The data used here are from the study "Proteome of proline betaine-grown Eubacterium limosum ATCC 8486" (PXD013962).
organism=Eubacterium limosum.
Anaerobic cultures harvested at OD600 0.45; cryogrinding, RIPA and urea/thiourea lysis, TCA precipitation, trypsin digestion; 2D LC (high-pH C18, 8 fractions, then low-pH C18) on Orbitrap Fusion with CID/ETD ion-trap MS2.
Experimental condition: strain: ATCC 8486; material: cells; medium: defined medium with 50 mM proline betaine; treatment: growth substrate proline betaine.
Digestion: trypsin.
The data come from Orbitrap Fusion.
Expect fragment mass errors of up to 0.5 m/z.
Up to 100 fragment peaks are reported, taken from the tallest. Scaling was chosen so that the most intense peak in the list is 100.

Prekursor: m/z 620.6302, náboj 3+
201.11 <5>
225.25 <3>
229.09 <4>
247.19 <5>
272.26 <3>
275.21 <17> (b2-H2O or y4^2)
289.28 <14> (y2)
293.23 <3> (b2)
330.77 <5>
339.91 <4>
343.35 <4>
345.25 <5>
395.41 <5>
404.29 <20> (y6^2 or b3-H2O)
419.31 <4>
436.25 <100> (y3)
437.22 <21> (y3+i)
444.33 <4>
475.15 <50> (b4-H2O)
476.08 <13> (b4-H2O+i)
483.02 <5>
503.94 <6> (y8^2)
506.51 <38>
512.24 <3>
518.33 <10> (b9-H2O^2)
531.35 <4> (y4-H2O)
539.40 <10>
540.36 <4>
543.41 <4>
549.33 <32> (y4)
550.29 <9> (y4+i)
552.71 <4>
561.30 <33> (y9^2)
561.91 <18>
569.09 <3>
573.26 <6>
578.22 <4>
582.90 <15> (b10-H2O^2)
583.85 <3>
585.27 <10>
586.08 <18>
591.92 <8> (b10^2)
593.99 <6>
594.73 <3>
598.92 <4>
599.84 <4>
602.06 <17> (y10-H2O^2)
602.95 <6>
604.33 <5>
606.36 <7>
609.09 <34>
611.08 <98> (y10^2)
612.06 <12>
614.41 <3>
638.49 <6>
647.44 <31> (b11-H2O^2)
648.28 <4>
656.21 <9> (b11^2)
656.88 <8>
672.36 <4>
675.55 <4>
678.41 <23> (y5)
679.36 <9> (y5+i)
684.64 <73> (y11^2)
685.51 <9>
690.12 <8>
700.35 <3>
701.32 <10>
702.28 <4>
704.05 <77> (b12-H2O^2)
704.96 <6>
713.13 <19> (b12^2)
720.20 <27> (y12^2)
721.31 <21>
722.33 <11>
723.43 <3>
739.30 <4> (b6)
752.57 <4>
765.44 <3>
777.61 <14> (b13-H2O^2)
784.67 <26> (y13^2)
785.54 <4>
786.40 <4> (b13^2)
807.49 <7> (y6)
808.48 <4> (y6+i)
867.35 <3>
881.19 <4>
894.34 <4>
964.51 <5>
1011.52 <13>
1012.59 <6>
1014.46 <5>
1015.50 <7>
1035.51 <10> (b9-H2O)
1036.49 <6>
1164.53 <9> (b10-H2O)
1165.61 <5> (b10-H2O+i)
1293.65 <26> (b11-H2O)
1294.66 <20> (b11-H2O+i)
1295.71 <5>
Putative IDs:
1) EYEAFVDKAEEIFNR - very high, 99%
Chemical formula: C84H122N20O28
Monoisotopic mass: 1858.8737 Da
Intensity explained: 66%
Bonds covered: 11 of 14
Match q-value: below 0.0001